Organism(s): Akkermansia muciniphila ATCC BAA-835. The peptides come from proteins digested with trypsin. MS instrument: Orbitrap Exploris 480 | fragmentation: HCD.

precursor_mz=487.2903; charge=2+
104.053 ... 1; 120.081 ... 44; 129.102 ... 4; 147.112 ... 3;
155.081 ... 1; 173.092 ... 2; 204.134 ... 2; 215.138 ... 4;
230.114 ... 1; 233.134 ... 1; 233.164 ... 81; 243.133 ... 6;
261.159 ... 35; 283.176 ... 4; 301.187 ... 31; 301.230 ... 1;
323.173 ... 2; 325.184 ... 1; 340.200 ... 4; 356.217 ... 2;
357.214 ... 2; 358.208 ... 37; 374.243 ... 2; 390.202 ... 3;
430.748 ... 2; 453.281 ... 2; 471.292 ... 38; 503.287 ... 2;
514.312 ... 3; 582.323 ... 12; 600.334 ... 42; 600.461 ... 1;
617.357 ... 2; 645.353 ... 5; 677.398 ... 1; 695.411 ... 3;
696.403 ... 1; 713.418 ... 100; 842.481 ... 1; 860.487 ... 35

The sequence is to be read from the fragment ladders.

Charge 2+ and m/z 487.2903 put the neutral mass of the precursor at 972.566 Da.

Reading from the C-terminal end, the y series starts at water plus a proton (19.018):
y1 147.112: +128.094 = K
y2 204.134: +57.022 = G
y3 301.187: +97.053 = P
y4 358.208: +57.021 = G
y5 471.292: +113.084 = L/I
y6 600.334: +129.042 = E
y7 713.418: +113.084 = L/I
y8 860.487: +147.069 = F
Going from the last y ion to the whole peptide (MH+): 113.09 = L/I

The b ions, taken from the N-terminus, build up from a proton (1.007):
b2 261.159: +260.152 = a gap (could be F + L/I, in either order)
b3 374.243: +113.084 = L/I
b4 503.287: +129.044 = E

Sequence matched: LFIELGPGK (theoretical mass 972.564 Da). The steps do not tell L from I, so the letters chosen there are not shown by the ladders.

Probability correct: 99%
Ions assigned: 147.112 (y(1)), 204.134 (y(2)), 301.187 (y(3)), 358.208 (y(4)), 471.292 (y(5)), 600.334 (y(6)), 713.418 (y(7)), 357.214 (y(7)^2), 860.487 (y(8)), 430.748 (y(8)^2), 261.159 (b(2)), 374.243 (b(3)), 503.287 (b(4)), 129.102 (y(1)-18), 283.176 (y(3)-18), 340.200 (y(4)-18), 582.323 (y(6)-18), 695.411 (y(7)-18), 842.481 (y(8)-18), 233.164 (a(2)), 155.081 (GP internal), 215.138 (IE-28 internal), 243.133 (IE internal), 325.184 (LGPG internal), 356.217 (IEL internal), 390.202 (FIE internal), 120.081 (imm(F))